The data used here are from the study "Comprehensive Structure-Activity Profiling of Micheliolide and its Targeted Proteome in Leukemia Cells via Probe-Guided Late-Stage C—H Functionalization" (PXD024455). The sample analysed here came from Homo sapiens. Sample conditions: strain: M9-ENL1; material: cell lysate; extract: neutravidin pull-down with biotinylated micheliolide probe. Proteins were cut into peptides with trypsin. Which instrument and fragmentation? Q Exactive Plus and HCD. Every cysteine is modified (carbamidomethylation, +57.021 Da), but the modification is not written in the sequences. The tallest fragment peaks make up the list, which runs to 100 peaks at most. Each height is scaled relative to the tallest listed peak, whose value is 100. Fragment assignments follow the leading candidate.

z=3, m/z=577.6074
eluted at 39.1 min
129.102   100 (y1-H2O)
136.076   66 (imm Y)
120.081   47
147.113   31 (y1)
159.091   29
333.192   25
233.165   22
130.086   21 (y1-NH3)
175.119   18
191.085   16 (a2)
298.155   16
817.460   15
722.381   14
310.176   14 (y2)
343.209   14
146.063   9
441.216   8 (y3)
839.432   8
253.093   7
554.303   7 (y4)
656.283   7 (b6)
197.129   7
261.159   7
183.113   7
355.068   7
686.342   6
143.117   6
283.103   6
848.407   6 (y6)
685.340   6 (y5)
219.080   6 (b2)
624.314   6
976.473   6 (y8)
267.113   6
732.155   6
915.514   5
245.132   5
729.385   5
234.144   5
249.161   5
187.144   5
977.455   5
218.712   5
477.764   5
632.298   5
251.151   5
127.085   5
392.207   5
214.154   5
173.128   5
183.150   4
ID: MSGKHDVGAYMLMYK (very high)
Chemical formula: C76H119N19O21S3
Calculated monoisotopic mass: 1729.7990 Da
Precursor mass error: +0.8 ppm
Bonds covered: 9 of 14
Source protein: DNA-dependent protein kinase catalytic subunit (PRKDC, P78527)
Position in protein: 3846-3860
Taxon: Homo sapiens
Order taken from the database: M1-S2, G3-D6, G8-A9